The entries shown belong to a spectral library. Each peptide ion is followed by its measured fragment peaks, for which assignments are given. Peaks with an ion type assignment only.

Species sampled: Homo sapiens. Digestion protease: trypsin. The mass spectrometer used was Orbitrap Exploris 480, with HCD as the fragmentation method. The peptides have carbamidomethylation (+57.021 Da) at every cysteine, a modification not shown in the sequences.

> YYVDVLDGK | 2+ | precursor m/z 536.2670
129.102 [8] y1-H2O
136.075 [100] immonium Y
204.133 [8] y2
299.138 [50] a2
314.172 [5] internal-VDV
319.160 [9] y3
327.131 [13] b2
432.243 [8] y4
531.308 [6] y5
646.335 [21] y6
735.374 [11] b6-H2O
745.406 [53] y7
ID confidence: very high, 99%

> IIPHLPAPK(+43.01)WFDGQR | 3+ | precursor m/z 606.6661
120.081 [11] immonium F
159.092 [37] immonium W
175.119 [6] y1
199.180 [81] a2
207.125 [6] internal-PH-CO
227.175 [25] b2
235.119 [100] internal-PH
251.150 [5] internal-HL
348.202 [33] internal-IPH
360.199 [42] y3
396.178 [13] y6-NH3²⁺
461.287 [13] b4
475.224 [39] y4
516.293 [38] internal-PHLPA
530.254 [16] y8-NH3²⁺
538.767 [29] y8²⁺
574.372 [27] b5
622.292 [82] y5
742.464 [33] b7
787.901 [6] y13-NH3²⁺
796.406 [7] y13²⁺
796.912 [9] y13²⁺ 13C
808.373 [100] y6
962.441 [11] y7-NH3
979.478 [5] y7
993.584 [7] b9-NH3
1010.602 [6] b9
1059.497 [6] y8-NH3
1076.528 [6] y8
1227.588 [25] y10-NH3
1244.602 [21] y10
1357.689 [8] y11
ID confidence: high, 90%

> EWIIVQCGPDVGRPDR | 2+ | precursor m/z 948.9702
112.086 [3] immonium R-NH3
175.118 [46] y1
298.116 [4] b2-H2O
316.128 [21] b2
387.194 [19] y3
411.200 [11] b3-H2O
429.212 [29] b3
430.135 [3] internal-CGPD
524.288 [9] b4-H2O
525.279 [12] internal-PDVGR
542.298 [15] b4
583.290 [6] y5-NH3
600.316 [4] y5
628.798 [5] y11²⁺
641.364 [13] b5
678.326 [6] y12²⁺
681.374 [27] y6-H2O
699.387 [72] y6
734.863 [5] y13²⁺
735.370 [7] y13²⁺ 13C
769.429 [7] b6
791.406 [4] y14²⁺
884.444 [18] y15²⁺
894.448 [5] y8-NH3
929.457 [7] b7
939.965 [100] parent-H2O²⁺
951.462 [7] y9-NH3
968.477 [5] y9
1111.492 [8] y10-NH3
1128.519 [6] y10
1198.542 [15] b10
1239.548 [11] y11-NH3
1256.564 [7] y11
1338.625 [13] y12-NH3
1355.648 [6] y12
1451.708 [4] y13-NH3
1510.745 [11] b13
1722.832 [31] b15
ID confidence: very high, 99%